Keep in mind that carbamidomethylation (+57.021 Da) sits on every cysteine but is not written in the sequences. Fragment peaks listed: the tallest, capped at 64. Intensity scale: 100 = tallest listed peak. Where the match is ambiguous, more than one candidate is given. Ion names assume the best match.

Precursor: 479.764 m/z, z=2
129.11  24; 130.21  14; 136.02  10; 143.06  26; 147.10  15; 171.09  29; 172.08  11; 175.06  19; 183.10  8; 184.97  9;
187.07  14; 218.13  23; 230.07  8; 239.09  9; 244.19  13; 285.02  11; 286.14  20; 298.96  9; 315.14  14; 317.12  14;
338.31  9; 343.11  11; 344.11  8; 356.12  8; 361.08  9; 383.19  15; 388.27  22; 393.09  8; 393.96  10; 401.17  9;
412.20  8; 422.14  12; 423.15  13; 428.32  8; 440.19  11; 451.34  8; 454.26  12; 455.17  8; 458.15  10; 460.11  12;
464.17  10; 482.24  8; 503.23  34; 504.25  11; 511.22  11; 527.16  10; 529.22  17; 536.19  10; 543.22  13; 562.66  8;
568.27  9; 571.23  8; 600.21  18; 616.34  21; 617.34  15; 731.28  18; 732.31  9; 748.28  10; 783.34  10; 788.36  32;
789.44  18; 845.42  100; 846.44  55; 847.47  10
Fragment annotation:
m/z 147.10: y1
m/z 218.13: y2
m/z 317.12: y3
m/z 388.27: y4
m/z 503.23: y5
m/z 616.34: y6
m/z 731.28: y7
m/z 788.36: y8
m/z 845.42: y9
m/z 423.15: y9²⁺
m/z 171.09: b2
m/z 343.11: b4
m/z 571.23: b6
m/z 129.11: y1-H2O
m/z 143.06: a2
m/z 315.14: a4
m/z 504.25: y5 M+1
m/z 732.31: y7 M+1
m/z 789.44: y8 M+1
m/z 846.44: y9 M+1
Assignment: LGGN(+0.98)LDAVAK
Confidence in the match: 98%
Next best: nothing close
Theoretical neutral mass: 957.5131 Da | Intensity explained: 51% | Protein's organism: Trichodesmium erythraeum | Neutral mass: 957.513 Da

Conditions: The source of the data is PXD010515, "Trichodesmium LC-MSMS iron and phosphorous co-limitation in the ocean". organism=Trichodesmium erythraeum IMS101. Sample details: strain: IMS101. The protein sample was treated with trypsin for digestion. Note that the instrument was Orbitrap Fusion. Fragment masses are of low resolution, good to about 0.5 m/z.